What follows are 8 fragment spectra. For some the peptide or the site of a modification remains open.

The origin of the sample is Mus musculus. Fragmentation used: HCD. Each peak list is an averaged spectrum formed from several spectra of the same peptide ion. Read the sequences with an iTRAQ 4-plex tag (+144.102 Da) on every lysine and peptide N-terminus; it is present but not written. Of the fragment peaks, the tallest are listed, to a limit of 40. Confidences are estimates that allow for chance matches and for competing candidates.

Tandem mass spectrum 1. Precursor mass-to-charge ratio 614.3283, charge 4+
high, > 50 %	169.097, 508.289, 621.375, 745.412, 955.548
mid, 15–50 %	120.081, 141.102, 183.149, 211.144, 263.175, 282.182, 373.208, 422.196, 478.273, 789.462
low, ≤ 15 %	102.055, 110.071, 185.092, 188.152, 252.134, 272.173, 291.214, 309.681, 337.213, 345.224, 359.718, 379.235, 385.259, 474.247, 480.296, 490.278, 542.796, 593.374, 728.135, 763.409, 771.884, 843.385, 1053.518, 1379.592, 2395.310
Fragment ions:
272.173 → y2 +PR
385.259 → y3 +L
843.385 → y7
422.196 → y7++
1053.518 → y9 +PI
345.224 → b2 +LS
508.289 → b3 +Y
621.375 → b4 +L
789.462 → b6 +PA
745.412 → y7-H3PO4
373.208 → y7-H3PO4++
955.548 → y9-H3PO4
478.273 → y9-H3PO4++
490.278 → b3-H2O
480.296 → a3
593.374 → a4
141.102 → internal-PA-CO
169.097 → internal-PA
183.149 → internal-LP-CO
211.144 → internal-LP
282.182 → internal-LPA
379.235 → internal-PALP
102.055 → imm E
110.071 → imm H
Best match: LSYLPATTEPALPIPGHS(ph)LPR
P(correct): 90%
Backbone bonds with an ion: 8 of 20

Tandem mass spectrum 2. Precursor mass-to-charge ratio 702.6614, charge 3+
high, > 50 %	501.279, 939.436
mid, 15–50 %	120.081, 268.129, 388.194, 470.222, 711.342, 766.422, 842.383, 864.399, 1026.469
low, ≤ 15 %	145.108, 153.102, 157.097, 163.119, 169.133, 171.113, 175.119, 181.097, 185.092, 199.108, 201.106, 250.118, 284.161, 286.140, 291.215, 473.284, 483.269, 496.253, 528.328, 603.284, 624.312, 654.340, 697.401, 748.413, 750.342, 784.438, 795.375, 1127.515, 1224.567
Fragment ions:
175.119 → y1 +R
496.253 → y4 +YAS
624.312 → y5 +Q
711.342 → y6 +S
842.383 → y7 +M
939.436 → y8 +P
470.222 → y8++
1026.469 → y9 +S
1127.515 → y10 +T
1224.567 → y11 +P
795.375 → b6
388.194 → b3-H3PO4
501.279 → b4-H3PO4
697.401 → b6-H3PO4
784.438 → b7-H3PO4
864.399 → b7-H2O
157.097 → internal-SP-CO
171.113 → internal-PT-CO
181.097 → internal-PT-H2O
185.092 → internal-SP
199.108 → internal-PT
268.129 → internal-SPT-H2O
284.161 → internal-PVS
286.140 → internal-SPT
145.108 → tag ion
Best match: SSS(ph)LPVSPTSPMSQYASR
P(correct): 50%
Other possibilities: SS(ph)SLPVSPTSPMSQYASR - 30%; S(ph)SSLPVSPTSPMSQYASR - 20%

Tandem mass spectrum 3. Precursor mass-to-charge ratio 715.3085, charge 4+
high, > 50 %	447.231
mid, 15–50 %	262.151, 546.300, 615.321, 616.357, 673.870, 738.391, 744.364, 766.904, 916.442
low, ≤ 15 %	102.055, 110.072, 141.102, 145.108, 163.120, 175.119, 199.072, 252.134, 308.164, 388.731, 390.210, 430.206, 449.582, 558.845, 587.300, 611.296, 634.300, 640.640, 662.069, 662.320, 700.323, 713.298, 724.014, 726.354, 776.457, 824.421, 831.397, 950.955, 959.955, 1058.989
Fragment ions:
175.119 → y1 +R
262.151 → y2 +S
390.210 → y3 +Q
447.231 → y4 +G
546.300 → y5 +V
713.298 → y6 +S(ph)
776.457 → b4
388.731 → b4++
558.845 → b7++ +RLA
616.357 → b8++ +D
673.870 → b9++ +D
449.582 → b9+++
738.391 → b10++ +E
766.904 → b11++ +G
824.421 → b12++ +D
430.206 → y4-NH3
615.321 → y6-H3PO4
308.164 → y6-H3PO4++
744.364 → y7-H3PO4
831.397 → y8-H3PO4
916.442 → b14-H3PO4++
959.955 → b15-H3PO4++
102.055 → imm E
145.108 → tag ion
Best match: KFPDRLADDEGDS(ph)DSES(ph)VGQSR
P(correct): 98%
Backbone bonds with an ion: 13 of 21

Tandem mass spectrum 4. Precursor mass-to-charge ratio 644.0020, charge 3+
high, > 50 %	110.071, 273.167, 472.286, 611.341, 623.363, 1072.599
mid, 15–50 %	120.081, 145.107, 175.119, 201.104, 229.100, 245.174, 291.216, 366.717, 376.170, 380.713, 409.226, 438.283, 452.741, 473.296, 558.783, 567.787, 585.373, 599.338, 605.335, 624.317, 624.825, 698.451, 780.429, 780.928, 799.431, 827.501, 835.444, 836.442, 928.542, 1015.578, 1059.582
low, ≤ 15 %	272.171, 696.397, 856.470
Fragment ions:
175.119 → y1 +R
472.286 → y4 +PLS
585.373 → y5 +L
698.451 → y6 +L
827.501 → y7 +E
928.542 → y8 +T
1015.578 → y9 +S
1072.599 → y10 +G
605.335 → y11++ +H
273.167 → b1 +Q
780.429 → y15-H3PO4++
623.363 → b5-H3PO4
380.713 → b6-H3PO4++
409.226 → b7-H3PO4++
452.741 → b8-H3PO4++
567.787 → b10-H3PO4++
245.174 → a1
611.341 → precursor-H3PO4+++
110.071 → imm H
145.107 → tag ion
473.296 → y4 isotope
780.928 → y15-H3PO4++ isotope
Best match: QPAS(ph)LHGSTELLPLSR
P(correct): 99%
Backbone bonds with an ion: 10 of 15

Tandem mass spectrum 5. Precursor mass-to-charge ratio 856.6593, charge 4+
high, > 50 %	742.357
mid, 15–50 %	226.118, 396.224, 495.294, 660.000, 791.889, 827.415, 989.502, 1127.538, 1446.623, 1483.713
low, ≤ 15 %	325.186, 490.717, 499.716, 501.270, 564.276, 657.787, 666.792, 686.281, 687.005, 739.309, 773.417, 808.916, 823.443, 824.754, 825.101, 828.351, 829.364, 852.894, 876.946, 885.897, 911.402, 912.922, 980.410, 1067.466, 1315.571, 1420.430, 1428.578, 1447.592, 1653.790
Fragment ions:
1127.538 → y8
564.276 → y8++
1483.713 → y12
742.357 → y12++
791.889 → y13++ +V
1653.790 → y14 +A
827.415 → y14++
876.946 → y15++ +V
989.502 → y17++ +PQ
660.000 → y17+++
686.281 → b5
828.351 → b7 +AA
1446.623 → b13
501.270 → b4-H3PO4
739.309 → b6-H2O
911.402 → b8-H2O
1315.571 → b12-NH3
1428.578 → b13-H2O
226.118 → internal-PQ
325.186 → internal-PQV
396.224 → internal-PQVA
495.294 → internal-PQVAV
829.364 → b7 isotope
Best match: SS(ph)SLSAATSSQTNPQVAVPSTAPEQHSEEK
P(correct): 30%
Other possibilities: SSS(ph)LSAATSSQTNPQVAVPSTAPEQHSEEK - 30%; S(ph)SSLSAATSSQTNPQVAVPSTAPEQHSEEK - 25%; SSSLS(ph)AATSSQTNPQVAVPSTAPEQHSEEK - 5%

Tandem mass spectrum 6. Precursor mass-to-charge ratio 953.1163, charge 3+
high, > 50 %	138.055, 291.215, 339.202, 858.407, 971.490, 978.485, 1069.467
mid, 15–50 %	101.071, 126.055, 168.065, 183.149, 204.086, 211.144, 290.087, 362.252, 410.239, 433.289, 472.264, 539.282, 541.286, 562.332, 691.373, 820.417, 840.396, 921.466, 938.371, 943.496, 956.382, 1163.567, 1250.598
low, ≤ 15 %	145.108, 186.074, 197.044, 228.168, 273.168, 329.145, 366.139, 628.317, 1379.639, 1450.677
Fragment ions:
291.215 → y1 +K
362.252 → y2 +A
433.289 → y3 +A
562.332 → y4 +E
691.373 → y5 +E
820.417 → y6 +E
921.466 → y7 +T
978.485 → y8 +G
1163.567 → y10 +GQ
1250.598 → y11 +S
1379.639 → y12 +E
1450.677 → y13 +A
273.168 → b1 +Q
472.264 → b3 +AQ
956.382 → b7
1069.467 → b8 +I
541.286 → b4-H3PO4
628.317 → b5-H3PO4
858.407 → b7-H3PO4
938.371 → b7-H2O
971.490 → b8-H3PO4
183.149 → internal-IP-CO
211.144 → internal-IP
329.145 → internal-QAE
339.202 → internal-PLQ
410.239 → internal-PLQA
539.282 → internal-PLQAE
101.071 → imm Q
145.108 → tag ion
Best match: QAQS(ph)STEIPLQAESGQGTEEEAAK
P(correct): 75%
Other possibilities: QAQSS(ph)TEIPLQAESGQGTEEEAAK - 25%

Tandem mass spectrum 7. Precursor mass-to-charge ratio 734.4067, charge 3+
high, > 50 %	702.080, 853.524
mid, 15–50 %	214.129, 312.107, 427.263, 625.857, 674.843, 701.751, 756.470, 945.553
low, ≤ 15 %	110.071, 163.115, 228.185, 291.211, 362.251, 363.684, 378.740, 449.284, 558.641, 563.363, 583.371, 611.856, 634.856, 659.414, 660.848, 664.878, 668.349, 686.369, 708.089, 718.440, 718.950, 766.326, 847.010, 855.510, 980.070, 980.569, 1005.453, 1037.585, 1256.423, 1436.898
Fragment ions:
291.211 → y1 +K
362.251 → y2 +A
449.284 → y3 +S
659.414 → y5 +PL
756.470 → y6 +P
378.740 → y6++
853.524 → y7 +P
427.263 → y7++
563.363 → y8++ +K
718.440 → y12++
945.553 → y17++
312.107 → b1 +S(ph)
766.326 → b6
1005.453 → b9 +PAA
674.843 → b11++ +AK
668.349 → b6-H3PO4
625.857 → b11-H3PO4++
701.751 → precursor-H3PO4+++
583.371 → internal-PAAAK
702.080 → precursor-H3PO4+++ isotope
718.950 → y12++ isotope
Best match: S(ph)PTGAQPAAAKPPPLSAK
P(correct): 99%
Backbone bonds with an ion: 10 of 17

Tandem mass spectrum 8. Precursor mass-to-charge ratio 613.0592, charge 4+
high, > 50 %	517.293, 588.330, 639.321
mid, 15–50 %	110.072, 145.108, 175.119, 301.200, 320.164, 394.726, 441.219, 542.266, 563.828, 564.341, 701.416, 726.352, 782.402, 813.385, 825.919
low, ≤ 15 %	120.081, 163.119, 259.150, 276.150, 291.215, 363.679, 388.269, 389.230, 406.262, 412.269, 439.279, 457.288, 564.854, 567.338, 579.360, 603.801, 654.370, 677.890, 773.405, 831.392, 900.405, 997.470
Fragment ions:
175.119 → y1 +R
441.219 → y3 +HE
542.266 → y4 +T
639.321 → y5 +P
320.164 → y5++
726.352 → y6 +S
363.679 → y6++
813.385 → y7 +S
997.470 → y9 +PS
831.392 → y13++
276.150 → b1 +M
389.230 → b2 +L
517.293 → b3 +Q
588.330 → b4 +A
701.416 → b5 +I
782.402 → y13-H3PO4++
825.919 → y14-H3PO4++
677.890 → b10-H3PO4++
439.279 → internal-SPK-H2O
457.288 → internal-SPK
110.072 → imm H
145.108 → tag ion
Best match: MLQAISPKQS(ph)PSSSPTHER
P(correct): 99%
Backbone bonds with an ion: 13 of 18